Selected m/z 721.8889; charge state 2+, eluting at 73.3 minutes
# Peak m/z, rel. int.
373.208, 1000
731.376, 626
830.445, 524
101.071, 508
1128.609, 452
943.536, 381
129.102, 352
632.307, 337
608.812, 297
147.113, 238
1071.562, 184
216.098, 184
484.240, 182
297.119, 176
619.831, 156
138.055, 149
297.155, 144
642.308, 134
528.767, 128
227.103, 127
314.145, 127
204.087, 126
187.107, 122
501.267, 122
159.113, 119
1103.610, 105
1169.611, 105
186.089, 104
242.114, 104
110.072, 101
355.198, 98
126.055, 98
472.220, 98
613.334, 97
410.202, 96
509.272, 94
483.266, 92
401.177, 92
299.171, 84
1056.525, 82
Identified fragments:
101.071: immonium Q
129.102: y1-H2O
147.113: y1
159.113: a2
186.089: internal QG
187.107: b2
216.098: internal SQ
227.103: internal PE
297.155: b3-H2O
299.171: internal GQL
314.145: internal QGQ
355.198: y3-H2O
373.208: y3
401.177: internal SQGQ
484.240: y4-NH3
501.267: y4
613.334: b6
619.831: y11-H2O^2+
632.307: y5
731.376: y6
830.445: y7
943.536: y8
1128.609: y10
Candidate peptides:
* VSQGQLVVMQPEK (prob. 99%)
Mods: none
Chemical formula: C62H107N17O20S
Calculated mass: 1441.7599 Da
Precursor error: +2.3 ppm
Explained intensity: 74%
Cleavages seen: 9 of 12
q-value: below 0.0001
Measured neutral mass: 1441.763 Da
Stretches of unproven order: V1-S2, G4-Q5, P11-E12

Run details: The study covers Homo sapiens and Mus musculus. Protease used: trypsin. Mass spectrometer used: Q Exactive.